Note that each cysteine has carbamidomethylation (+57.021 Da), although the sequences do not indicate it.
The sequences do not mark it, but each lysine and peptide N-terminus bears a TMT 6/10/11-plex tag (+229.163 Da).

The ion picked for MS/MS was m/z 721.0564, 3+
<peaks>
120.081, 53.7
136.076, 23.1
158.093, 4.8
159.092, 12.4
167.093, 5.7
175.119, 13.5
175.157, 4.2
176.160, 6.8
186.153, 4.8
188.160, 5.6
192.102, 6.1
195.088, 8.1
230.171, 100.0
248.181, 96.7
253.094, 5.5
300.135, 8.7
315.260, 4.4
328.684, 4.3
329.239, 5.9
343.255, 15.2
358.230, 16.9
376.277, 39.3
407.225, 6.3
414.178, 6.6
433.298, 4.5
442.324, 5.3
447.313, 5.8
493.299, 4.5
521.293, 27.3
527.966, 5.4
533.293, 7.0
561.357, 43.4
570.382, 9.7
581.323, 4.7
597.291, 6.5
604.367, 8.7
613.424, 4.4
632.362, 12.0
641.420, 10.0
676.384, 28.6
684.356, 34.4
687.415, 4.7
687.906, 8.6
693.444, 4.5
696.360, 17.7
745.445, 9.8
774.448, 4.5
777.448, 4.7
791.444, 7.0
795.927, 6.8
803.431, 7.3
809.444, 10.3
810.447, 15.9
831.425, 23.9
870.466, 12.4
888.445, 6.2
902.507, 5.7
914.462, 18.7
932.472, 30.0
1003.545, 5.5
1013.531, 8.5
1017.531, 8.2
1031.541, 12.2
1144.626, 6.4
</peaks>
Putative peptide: QYYFTVLFGHDGQK
Certainty: 99%
Next best: n/a
Modified residues: only the fixed ones
Theoretical neutral mass: 2160.1410 Da
Error: +3.0 ppm
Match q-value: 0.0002
Protein match: Ras-specific guanine nucleotide-releasing factor 2 (Rasgrf2, P70392)
Species: Mus musculus
Order taken from the database: G12-Q13
Fragment annotation:
120.081 → imm F
136.076 → imm Y
167.093 → GH-CO internal
195.088 → GH internal
230.171 → intact tag
253.094 → HD internal
358.230 → b1
376.277 → y1
407.225 → y5^2
493.299 → a2
521.293 → b2
561.357 → y3
676.384 → y4
684.356 → b3
803.431 → a4
831.425 → b4
870.466 → y6
914.462 → b5-H2O
932.472 → b5
1003.545 → a6
1013.531 → b6-H2O
1017.531 → y7
1031.541 → b6
1144.626 → b7

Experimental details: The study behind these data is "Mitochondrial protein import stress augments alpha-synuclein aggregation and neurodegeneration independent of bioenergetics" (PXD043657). The sample was prepared from Mus musculus. Recorded for this sample: material: spinal cord, Triton X-100 insoluble fraction; extract: 0.5% Triton X-100 insoluble fraction. For digestion, trypsin was used. Source instrument: Orbitrap Fusion Lumos.